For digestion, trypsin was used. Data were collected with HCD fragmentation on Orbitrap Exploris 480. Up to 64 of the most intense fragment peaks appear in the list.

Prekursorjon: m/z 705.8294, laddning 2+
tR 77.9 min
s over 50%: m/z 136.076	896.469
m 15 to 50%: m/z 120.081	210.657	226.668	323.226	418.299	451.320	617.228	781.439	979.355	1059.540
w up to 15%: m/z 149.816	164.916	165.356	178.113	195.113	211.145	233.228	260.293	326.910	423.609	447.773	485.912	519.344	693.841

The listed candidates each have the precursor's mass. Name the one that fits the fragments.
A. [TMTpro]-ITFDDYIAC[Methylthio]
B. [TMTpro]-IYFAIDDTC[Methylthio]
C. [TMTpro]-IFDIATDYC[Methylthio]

Answer: A

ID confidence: very strong
Labelled peaks: Y immonium (136.076), b5 (896.469), F immonium (120.081), b1 (418.299), b6 (1059.540), b4 (781.439), b2 (519.344)